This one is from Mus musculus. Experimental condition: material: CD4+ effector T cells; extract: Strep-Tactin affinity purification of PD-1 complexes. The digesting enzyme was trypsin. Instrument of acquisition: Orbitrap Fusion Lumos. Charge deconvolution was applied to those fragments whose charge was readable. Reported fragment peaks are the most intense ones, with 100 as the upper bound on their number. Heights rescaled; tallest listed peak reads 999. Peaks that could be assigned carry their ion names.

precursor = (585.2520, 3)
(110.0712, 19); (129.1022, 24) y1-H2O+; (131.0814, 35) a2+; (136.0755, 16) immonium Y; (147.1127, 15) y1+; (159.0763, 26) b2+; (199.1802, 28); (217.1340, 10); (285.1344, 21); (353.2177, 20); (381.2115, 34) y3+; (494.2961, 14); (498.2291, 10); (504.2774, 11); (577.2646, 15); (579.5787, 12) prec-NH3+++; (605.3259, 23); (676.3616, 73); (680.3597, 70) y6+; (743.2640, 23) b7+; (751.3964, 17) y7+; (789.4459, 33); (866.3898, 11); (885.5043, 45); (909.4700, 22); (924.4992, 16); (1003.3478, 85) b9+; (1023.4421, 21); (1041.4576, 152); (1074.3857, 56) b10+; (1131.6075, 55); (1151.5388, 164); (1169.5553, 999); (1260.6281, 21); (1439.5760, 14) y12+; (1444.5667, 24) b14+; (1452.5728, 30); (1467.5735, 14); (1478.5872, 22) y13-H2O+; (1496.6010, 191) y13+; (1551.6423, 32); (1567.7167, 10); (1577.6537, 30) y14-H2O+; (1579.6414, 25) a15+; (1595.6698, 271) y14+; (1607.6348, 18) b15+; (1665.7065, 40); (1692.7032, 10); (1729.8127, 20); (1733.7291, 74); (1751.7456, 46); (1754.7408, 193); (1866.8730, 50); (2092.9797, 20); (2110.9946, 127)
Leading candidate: SAVGFNEMEAPTTAYK with a calcium ion in place of two protons (+37.947 Da) (unlocalised)
Reliability: 0.90
Alternative assignments: none found
From protein: Hematopoietic lineage cell-specific protein (Hcls1, P49710); Position in protein: 208-223; Species: Mus musculus; Precursor neutral mass: 1752.734 Da